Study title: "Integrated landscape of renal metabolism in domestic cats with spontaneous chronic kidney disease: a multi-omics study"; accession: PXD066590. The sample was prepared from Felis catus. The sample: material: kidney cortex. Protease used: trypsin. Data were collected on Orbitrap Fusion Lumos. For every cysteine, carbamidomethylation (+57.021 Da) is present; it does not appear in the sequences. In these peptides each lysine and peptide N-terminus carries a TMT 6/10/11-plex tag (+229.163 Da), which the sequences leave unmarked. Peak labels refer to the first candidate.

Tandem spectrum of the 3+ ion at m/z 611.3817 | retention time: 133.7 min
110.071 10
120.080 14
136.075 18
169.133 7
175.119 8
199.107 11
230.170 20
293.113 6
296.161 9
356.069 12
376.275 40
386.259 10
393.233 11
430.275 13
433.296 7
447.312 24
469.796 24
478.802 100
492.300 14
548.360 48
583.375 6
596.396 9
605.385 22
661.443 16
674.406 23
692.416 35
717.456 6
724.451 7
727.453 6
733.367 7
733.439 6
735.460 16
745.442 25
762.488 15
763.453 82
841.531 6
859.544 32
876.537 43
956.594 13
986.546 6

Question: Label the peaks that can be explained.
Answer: 376.275 (y1), 447.312 (y2), 548.360 (y3), 661.443 (y4), 762.488 (y5), 859.544 (y6), 430.275 (y6++), 956.594 (y7), 478.802 (y7++), 393.233 (b1), 492.300 (b2), 605.385 (b3), 692.416 (b4), 763.453 (b5), 876.537 (b6), 841.531 (y6-H2O), 469.796 (y7-H2O++), 674.406 (b4-H2O), 745.442 (b5-H2O), 735.460 (a5), 199.107 (PT internal), 296.161 (PPT internal), 136.075 (imm. Y), 230.170 (cleaved tag)

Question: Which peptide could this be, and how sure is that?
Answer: YVISAIPPTLTAK - 99%

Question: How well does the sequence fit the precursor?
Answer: Computed m/z 611.3814, giving +0.4 ppm error.

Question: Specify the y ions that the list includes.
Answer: y1, y2, y3, y4, y5, y6 and y7.

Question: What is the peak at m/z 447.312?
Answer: Ion y2 is the peak at m/z 447.312: the last 2 residues (AK), charge 1+.